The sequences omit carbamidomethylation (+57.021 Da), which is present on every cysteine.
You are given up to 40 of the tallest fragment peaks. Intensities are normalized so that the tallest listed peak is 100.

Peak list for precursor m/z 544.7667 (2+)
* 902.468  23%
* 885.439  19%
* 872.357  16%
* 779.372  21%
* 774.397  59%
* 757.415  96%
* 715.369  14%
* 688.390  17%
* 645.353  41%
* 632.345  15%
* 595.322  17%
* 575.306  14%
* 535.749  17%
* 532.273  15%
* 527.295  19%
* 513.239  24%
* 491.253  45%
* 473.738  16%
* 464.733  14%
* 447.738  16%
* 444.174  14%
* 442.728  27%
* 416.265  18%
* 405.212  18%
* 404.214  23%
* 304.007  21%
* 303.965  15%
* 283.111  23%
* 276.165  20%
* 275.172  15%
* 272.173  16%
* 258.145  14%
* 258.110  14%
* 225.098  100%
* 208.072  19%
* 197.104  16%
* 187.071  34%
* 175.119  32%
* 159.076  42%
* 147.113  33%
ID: DAQELQEGAK, probability 99%
Formula: C44H73N13O19 | Theoretical neutral mass: 1087.5146 Da | Cleavages seen: 7 of 9 | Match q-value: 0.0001 | From protein: LOC510193 protein (LOC510193, A6QP86) | Position in protein: 283-292 | Organism: Bos taurus | Neutral mass: 1087.519 Da
Peaks accounted for: 147.113 y1 | 159.076 a2 | 187.071 b2 | 258.110 int. EGA | 258.145 y3-NH3 | 275.172 y3 | 404.214 y4 | 442.728 y8-H2O++ | 444.174 b4 | 532.273 y5 | 645.353 y6 | 774.397 y7 | 885.439 y8-NH3 | 902.468 y8

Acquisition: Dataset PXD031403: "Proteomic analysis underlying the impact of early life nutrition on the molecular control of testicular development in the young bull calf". The specimen is from Bos taurus. Conditions of this sample: material: testes parenchyma. Enzyme used for proteolysis: trypsin. Instrument: Q Exactive; fragmentation: HCD.